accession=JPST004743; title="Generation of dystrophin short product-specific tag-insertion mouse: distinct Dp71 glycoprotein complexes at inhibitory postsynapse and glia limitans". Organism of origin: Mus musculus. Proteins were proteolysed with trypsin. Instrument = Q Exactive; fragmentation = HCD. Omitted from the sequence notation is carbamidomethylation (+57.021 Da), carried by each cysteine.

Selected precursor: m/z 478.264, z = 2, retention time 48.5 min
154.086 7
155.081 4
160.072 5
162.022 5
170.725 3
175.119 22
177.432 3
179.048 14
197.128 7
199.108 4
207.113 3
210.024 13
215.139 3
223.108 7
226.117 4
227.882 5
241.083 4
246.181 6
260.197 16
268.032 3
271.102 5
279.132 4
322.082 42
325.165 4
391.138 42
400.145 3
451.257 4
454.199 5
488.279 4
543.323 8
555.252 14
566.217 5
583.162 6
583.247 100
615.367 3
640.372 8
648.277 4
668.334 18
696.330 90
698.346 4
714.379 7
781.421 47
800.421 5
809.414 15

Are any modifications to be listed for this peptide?
Yes: cyclisation to pyroglutamate on the N-terminus.

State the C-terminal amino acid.
Lysine, K.

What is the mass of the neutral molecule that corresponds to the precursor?
Using (m/z − 1.00728) × 2, the mass is 954.513 Da.

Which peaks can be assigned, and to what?
260.197 = y2 | 325.165 = b3 | 454.199 = b4 | 555.252 = a5 | 566.217 = b5-NH3 | 583.247 = b5 | 668.334 = a6 | 696.330 = b6 | 781.421 = a7 | 809.414 = b7

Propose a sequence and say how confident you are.
(pyro)-QGREELIK
Confidence: 95%
Could also be: none in contention

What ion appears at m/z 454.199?
The peak at m/z 454.199 is the ion b4, which here means the first 4 residues (QGRE), charge 1+.

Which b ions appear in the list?
b3, b4, b5, b6 and b7.